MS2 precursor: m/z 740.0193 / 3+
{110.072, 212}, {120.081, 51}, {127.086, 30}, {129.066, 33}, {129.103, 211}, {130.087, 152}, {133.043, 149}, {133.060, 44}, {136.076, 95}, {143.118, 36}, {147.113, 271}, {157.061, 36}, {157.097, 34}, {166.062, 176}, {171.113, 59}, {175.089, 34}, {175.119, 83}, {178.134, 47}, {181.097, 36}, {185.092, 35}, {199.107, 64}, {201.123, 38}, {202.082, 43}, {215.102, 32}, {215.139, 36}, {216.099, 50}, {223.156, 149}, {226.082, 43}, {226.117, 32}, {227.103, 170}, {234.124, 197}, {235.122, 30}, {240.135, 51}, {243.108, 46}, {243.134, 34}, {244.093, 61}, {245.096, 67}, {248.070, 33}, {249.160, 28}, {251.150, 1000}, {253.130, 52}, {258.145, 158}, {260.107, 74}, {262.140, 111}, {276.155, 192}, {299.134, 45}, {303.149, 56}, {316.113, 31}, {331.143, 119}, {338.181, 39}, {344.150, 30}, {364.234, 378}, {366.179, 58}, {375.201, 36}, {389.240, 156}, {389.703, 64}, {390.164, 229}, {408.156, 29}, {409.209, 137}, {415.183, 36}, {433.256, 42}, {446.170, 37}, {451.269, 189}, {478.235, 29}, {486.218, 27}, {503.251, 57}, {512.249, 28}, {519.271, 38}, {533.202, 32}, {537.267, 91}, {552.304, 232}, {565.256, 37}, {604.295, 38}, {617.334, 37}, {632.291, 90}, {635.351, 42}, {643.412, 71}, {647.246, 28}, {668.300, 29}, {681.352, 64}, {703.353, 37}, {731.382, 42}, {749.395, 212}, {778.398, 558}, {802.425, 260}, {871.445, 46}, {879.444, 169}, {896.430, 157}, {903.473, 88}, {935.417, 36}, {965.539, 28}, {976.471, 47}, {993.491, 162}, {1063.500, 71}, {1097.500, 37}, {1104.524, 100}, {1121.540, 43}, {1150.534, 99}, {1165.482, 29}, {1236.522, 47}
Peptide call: LHISPSNM(ox)SNQNTPEYLEK 99%
PTMs: oxidation on M8 | Molecular formula: C94H148N26O34S | Calculated monoisotopic mass: 2217.0372 Da | Share of listed intensity explained: 67% | Backbone bonds with an ion: 15 of 18 | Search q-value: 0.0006
Fragment matches: H immonium (110.07), y1-H2O (129.10), y1-NH3 (130.09), Y immonium (136.08), y1 (147.11), int SP-CO (157.10), int TP-CO (171.11), int TP-H2O (181.10), int SP (185.09), int TP (199.11), int IS (201.12), int SN (202.08), int LE-CO (215.14), int NT (216.10), a2 (223.16), int PE (227.10), int NQ (243.11), int LE (243.13), b2 (251.15), y2-H2O (258.15), y2 (276.16), int PSN (299.13), int HIS (338.18), b3 (364.23), b7++ (375.20), y3 (389.24), y6++ (389.70), int PEY (390.16), b4-H2O (433.26), int PSNM(ox) (446.17), b4 (451.27), int PEYL (503.25), int PSNM(ox)S (533.20), y4 (552.30), int PEYLE (632.29), b6 (635.35), int PSNM(ox)SN (647.25), y5 (681.35), b7-H2O (731.38), b7 (749.40), y6 (778.40), y7 (879.44), b8 (896.43), y8-NH3 (976.47), y8 (993.49), b10 (1097.50), y9-NH3 (1104.52), y9 (1121.54)

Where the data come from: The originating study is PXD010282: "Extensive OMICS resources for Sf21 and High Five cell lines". The study's record names Spodoptera frugiperda and Trichoplusia ni. Conditions of this sample: strain: Sf21; material: cells; extract: tryptic peptides, high pH reversed-phase prefractionated; method: MaxQuant Andromeda peak list, HCD FTMS. Cleavage enzyme: trypsin. The software merged each recognised isotope cluster into one peak at charge 1.